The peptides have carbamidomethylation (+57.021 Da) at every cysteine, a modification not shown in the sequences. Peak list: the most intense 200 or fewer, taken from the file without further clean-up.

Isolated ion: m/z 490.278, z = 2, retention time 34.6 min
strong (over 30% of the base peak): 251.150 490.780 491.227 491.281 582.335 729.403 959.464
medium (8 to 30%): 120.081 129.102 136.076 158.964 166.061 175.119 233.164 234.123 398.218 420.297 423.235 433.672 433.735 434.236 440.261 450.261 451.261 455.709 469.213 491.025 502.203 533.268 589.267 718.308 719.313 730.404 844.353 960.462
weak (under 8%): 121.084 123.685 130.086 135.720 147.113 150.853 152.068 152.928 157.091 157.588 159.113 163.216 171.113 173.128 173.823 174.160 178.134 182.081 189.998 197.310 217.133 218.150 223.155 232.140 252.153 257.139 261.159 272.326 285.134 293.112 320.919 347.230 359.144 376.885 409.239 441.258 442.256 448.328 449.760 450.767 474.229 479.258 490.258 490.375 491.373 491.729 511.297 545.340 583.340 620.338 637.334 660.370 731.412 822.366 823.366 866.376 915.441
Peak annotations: 120.081 F immonium; 121.084 F immonium isotope; 175.119 y1; 223.155 a2; 251.150 b2; 252.153 b2 isotope; 398.218 b3; 423.235 y4-NH3; 433.735 y8 2+; 440.261 y4; 511.297 y5; 582.335 y6; 583.340 y6 isotope; 729.403 y7; 730.404 y7 isotope; 731.412 y7 2nd isotope
Hits:
1. IHFAAPPAR (99%)
Modified residues: none | Theoretical neutral mass: 978.5399 Da | Termini: one end was not made by the enzyme | Residues the ladder does not order: P6-A8

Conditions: Enzymatic digestion was performed using trypsin. Instrument: Q Exactive HF.